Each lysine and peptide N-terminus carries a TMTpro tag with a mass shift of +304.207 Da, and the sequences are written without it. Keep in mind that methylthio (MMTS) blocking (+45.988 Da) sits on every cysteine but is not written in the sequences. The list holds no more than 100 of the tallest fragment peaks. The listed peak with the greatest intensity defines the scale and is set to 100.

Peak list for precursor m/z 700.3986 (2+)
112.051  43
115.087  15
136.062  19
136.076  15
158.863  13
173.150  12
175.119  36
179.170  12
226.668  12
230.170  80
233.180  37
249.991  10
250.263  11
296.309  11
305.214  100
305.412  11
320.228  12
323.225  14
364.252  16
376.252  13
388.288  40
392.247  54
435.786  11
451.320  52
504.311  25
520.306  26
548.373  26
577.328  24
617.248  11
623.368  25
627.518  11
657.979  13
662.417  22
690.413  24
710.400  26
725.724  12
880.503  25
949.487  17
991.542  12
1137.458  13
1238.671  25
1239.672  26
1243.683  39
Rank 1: SQGLSGDK, very high, 99%
Mass error: -9.8 ppm
Matched intensity: 40%
Backbone bonds with an ion: 6 of 7
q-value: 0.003
From protein: Plakophilin-3 (PKP3, Q9Y446)
Location: 95-102
Organism: Homo sapiens
Observed mass: 1398.783 Da
Order not fixed by the main ion series: G6-D7
Explained peaks:
305.214  tag ion
364.252  a1
392.247  b1
451.320  y1
520.306  b2
577.328  b3
623.368  y3
662.417  a4
690.413  b4
710.400  y4
880.503  y6
949.487  b7
991.542  y7-NH3

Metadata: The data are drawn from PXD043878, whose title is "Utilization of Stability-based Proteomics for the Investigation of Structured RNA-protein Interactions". This one is from Homo sapiens. Recorded for this sample: strain: LNCaP; material: nuclear lysate. The enzyme used for digestion was trypsin. Spectra were recorded on Orbitrap Exploris 480 using HCD fragmentation.